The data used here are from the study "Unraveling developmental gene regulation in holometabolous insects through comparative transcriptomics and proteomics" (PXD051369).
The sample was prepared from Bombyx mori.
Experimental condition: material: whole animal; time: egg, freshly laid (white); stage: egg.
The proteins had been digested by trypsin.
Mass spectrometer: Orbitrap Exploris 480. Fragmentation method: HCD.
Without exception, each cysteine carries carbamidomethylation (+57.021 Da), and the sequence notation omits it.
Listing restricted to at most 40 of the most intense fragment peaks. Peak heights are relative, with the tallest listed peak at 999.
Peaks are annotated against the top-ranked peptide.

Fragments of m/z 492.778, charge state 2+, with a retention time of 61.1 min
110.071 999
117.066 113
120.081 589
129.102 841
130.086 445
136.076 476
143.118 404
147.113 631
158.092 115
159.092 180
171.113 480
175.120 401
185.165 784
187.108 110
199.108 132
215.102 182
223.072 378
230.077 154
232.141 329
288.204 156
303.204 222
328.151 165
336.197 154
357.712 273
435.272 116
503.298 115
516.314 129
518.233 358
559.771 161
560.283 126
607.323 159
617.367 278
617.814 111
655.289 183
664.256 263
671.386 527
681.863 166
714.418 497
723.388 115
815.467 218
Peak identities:
ion	m/z
y1	175.120
y4	503.298
y6	671.386
y6 2+	336.197
b2	215.102
y1-NH3	158.092
a2	187.108
Candidate: VDVPALSQR (confidence 90%)
Mods: none | Molecular formula: C42H73N13O14 | Matched intensity: 13% | Bond coverage: 4 of 8 | Protein: DBC1/CARP1 catalytically inactive NUDIX hydrolase domain-containing protein (101743389, A0A8R1WFE8) | Protein positions: 268-276 | Species: Bombyx mori | Observed mass: 983.541 Da | Residues the ladder does not order: V1-D2, P4-A5, L6-Q8